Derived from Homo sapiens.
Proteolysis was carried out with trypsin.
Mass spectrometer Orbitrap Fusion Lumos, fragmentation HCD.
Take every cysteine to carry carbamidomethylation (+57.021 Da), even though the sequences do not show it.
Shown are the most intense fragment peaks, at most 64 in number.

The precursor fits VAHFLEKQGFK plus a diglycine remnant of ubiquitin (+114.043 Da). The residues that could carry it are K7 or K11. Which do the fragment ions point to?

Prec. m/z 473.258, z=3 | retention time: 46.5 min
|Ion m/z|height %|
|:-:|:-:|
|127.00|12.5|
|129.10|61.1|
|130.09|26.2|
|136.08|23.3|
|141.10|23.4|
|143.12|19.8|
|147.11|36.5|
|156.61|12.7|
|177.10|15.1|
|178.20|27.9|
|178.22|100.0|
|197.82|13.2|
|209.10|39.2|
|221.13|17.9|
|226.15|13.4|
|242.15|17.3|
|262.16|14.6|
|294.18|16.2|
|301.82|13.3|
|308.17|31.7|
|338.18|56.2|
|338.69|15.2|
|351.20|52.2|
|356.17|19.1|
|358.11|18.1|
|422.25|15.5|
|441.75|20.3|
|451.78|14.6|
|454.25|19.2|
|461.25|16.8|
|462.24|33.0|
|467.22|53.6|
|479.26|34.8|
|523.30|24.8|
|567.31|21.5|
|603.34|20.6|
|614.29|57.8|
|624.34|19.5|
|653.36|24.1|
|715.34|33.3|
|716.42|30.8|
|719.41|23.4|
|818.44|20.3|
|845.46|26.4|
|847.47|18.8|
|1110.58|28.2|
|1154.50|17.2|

The modified residue is K7: VAHFLEK(gg)QGFK. Ion(s) y1+ at 147.11, y3+ at 351.20 and y4+ at 479.26: match for K7, no match for K11.

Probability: 99%
What each peak is: 129.10 [y1-H2O+], 130.09 [y1-NH3+], 143.12 [a2+], 147.11 [y1+], 294.18 [y2+], 308.17 [b3+], 351.20 [y3+], 356.17 [int. AHF], 461.25 [b7-H2O++], 462.24 [y4-NH3+], 479.26 [y4+], 624.34 [y9++], 1110.58 [y8+]